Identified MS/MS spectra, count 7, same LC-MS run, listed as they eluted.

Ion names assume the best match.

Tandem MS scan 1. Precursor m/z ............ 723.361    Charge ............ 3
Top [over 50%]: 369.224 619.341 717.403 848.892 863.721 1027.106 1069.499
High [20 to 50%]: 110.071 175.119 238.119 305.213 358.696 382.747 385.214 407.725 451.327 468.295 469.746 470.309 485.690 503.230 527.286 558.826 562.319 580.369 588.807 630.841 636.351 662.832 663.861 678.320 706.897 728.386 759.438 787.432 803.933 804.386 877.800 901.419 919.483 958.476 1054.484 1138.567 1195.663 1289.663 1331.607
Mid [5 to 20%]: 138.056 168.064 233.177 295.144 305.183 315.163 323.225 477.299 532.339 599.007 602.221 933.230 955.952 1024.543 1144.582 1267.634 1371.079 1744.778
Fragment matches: 175.119 (y1), 369.224 (y3), 468.295 (y4), 901.419 (y8), 1069.499 (y10), 662.832 (y13++), 562.319 (b3), 619.341 (b4), 787.432 (b6), 1024.543 (b9-H2O), 759.438 (a6)
Proposed peptide: (+304.21)-GEAGPAGPTGPAGEC(+57.02)SVPPR
Est. probability: 90%

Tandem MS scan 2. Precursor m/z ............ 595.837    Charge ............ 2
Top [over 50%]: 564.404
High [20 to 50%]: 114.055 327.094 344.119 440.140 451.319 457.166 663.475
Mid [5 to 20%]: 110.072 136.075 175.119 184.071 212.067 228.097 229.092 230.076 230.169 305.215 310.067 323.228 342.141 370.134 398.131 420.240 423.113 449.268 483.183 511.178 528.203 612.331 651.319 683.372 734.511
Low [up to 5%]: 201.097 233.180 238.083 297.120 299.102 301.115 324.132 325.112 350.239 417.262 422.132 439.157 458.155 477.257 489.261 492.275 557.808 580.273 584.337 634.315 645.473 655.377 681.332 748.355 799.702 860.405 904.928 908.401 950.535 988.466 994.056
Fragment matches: 451.319 (y1), 564.404 (y2), 663.475 (y3), 734.511 (y4), 114.055 (b1), 228.097 (b2), 342.141 (b3), 457.166 (b4), 528.203 (b5), 324.132 (b3-H2O), 325.112 (b3-NH3), 439.157 (b4-H2O), 440.140 (b4-NH3), 511.178 (b5-NH3), 201.097 (int NN-CO), 229.092 (int NN), 230.076 (int ND), 301.115 (int NDA), 344.119 (int NND), 305.215 (tag ion)
Proposed peptide: (+42.01)-ANNDAVLK(+304.21)
Est. probability: 99%

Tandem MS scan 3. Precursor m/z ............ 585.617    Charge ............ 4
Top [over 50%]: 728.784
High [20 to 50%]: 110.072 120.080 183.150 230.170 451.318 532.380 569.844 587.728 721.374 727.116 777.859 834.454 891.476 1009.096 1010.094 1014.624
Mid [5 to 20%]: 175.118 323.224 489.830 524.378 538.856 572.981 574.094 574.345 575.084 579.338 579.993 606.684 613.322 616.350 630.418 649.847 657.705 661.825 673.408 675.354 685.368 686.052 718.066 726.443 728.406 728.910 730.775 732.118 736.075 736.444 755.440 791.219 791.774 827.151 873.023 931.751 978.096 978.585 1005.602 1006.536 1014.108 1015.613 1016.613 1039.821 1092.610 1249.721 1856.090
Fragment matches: 175.118 (y1), 489.830 (b3++), 630.418 (b6++), 1005.602 (y6-H2O), 616.350 (y9-NH3++), 736.444 (y11-H2O++)
Proposed peptide: (+304.21)-K(+304.21)LQLPAGLESSK(+304.21)R
Est. probability: 90%

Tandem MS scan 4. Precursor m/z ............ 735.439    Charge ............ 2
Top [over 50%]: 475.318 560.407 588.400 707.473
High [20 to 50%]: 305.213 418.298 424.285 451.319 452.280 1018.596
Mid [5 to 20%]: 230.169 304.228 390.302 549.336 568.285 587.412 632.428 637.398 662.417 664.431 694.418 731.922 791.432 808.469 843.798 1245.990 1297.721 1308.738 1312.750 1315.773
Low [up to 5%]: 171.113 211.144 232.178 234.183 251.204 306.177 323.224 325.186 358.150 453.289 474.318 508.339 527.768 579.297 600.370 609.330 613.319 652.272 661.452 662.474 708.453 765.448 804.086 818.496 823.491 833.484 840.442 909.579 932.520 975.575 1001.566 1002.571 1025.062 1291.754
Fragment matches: 451.319 (y1), 637.398 (y2), 694.418 (y3), 808.469 (y4), 1018.596 (y6), 452.280 (b1), 549.336 (b2), 662.417 (b3), 833.484 (b5), 791.432 (y4-NH3), 424.285 (a1), 325.186 (int PIN), 358.150 (int NGW), 568.285 (int PINGW), 305.213 (tag ion)
Proposed peptide: (+304.21)-FPINGWK(+304.21)
Est. probability: 99%

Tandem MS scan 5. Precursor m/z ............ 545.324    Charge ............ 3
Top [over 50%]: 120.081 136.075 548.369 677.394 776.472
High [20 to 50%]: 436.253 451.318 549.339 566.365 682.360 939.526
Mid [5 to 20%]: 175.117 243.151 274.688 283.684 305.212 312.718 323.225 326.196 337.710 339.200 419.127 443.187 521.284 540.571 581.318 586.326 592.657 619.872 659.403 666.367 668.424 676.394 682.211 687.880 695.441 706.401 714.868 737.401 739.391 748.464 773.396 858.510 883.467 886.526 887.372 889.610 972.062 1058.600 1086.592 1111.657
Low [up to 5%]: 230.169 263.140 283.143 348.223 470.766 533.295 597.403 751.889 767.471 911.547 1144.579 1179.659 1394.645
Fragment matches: 451.318 (y1), 548.369 (y2), 274.688 (y2++), 695.441 (y3), 348.223 (y3++), 858.510 (y4), 436.253 (b1), 549.339 (b2), 677.394 (b3), 776.472 (b4), 939.526 (b5), 1086.592 (b6), 748.464 (a4), 1058.600 (a6), 263.140 (int VY), 120.081 (F immonium), 136.075 (Y immonium), 305.212 (tag ion)
Proposed peptide: (+304.21)-MIQVYFPK(+304.21)
Est. probability: 99%

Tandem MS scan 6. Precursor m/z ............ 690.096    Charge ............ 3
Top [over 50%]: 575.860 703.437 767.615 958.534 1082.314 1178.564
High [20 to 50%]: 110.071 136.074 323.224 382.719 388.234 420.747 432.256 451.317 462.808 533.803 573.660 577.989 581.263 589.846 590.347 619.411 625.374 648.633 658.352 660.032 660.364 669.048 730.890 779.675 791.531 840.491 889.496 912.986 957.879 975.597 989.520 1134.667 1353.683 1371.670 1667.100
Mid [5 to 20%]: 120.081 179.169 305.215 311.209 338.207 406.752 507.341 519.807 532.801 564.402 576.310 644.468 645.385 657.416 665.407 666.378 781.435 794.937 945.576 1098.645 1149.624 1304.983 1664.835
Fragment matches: 451.317 (y1), 564.402 (y2), 791.531 (y4), 590.347 (b3), 703.437 (b4), 840.491 (b5), 420.747 (b5++), 589.846 (b8++), 110.071 (H immonium), 305.215 (tag ion)
Proposed peptide: (+304.21)-IGDLHPQIVNLLK(+304.21)
Est. probability: 99%

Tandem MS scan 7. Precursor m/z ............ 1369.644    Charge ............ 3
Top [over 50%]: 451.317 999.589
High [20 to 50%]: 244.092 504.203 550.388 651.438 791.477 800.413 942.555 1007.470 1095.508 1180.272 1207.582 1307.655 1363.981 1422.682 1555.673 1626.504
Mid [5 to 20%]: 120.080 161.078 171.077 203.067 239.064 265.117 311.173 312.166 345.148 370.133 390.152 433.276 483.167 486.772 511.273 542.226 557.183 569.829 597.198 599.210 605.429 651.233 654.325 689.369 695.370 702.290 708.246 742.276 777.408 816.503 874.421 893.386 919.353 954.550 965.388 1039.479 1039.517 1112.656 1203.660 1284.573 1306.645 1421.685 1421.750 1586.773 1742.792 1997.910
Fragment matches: 451.317 (y1), 550.388 (y2), 651.438 (y3), 942.555 (y5), 999.589 (y6), 1112.656 (y7), 433.276 (b1), 777.408 (b4), 1007.470 (b6), 1207.582 (b8), 1306.645 (b9), 1421.685 (b10), 874.421 (b5-H2O), 1363.981 (precursor-NH3+++), 244.092 (int GEG), 120.080 (F immonium), 1307.655 (b9 M+1)
Proposed peptide: (+304.21)-QQESDDSLVDYGEGGEGQFNEDGSFIGQYTVK(+304.21)
Est. probability: 90%

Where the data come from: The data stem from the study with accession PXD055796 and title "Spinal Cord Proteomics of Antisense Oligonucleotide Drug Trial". Sample source (organism): Homo sapiens. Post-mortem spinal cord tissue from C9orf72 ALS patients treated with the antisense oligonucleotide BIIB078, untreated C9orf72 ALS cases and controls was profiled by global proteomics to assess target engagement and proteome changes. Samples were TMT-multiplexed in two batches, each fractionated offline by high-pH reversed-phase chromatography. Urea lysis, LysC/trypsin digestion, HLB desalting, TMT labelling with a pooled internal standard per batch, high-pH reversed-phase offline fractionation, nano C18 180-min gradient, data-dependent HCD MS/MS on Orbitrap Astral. Experimental condition: run type: fraction series; material: spinal cord tissue; extract: high-pH reversed-phase peptide fraction; fraction: 43. Protease for the digest: trypsin. Fragment spectra were generated by HCD and measured on Orbitrap Astral.